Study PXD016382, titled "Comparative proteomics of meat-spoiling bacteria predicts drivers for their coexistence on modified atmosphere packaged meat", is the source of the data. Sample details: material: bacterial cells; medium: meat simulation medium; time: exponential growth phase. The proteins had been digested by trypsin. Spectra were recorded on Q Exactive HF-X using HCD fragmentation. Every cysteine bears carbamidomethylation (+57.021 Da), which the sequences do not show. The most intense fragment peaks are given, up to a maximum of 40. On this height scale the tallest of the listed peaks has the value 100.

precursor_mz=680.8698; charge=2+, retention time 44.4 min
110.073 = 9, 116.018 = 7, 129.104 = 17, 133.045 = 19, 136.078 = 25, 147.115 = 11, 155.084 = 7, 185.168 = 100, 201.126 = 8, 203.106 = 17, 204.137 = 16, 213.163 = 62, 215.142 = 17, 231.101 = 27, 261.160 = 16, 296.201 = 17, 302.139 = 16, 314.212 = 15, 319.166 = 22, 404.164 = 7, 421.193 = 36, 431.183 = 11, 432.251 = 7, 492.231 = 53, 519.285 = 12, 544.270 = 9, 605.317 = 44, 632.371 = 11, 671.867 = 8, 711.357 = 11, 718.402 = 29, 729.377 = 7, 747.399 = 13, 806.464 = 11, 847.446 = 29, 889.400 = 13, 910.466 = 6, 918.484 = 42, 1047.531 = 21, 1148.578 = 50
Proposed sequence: VLTEAEILACNK
Posterior probability: 0.99
PTMs: only the fixed ones
Elemental formula: C58H101N15O20S
Mass error: +13.4 ppm
Intensity explained: 77%
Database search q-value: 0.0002
Order not fixed by the main ion series: V1-L2
Peak labels: y1-H2O (129.10) | immonium C(cam) (133.05) | y1 (147.12) | a2 (185.17) | internal TE-CO (203.11) | b2 (213.16) | internal LT (215.14) | internal TE (231.10) | y2 (261.16) | b3-H2O (296.20) | internal TEA (302.14) | b3 (314.21) | y3-NH3 (404.16) | y3 (421.19) | internal TEAE (431.18) | y4 (492.23) | y5 (605.32) | precursor-H2O²⁺ (671.87) | y6 (718.40) | y7 (847.45) | y8 (918.48) | y9 (1047.53) | y10 (1148.58)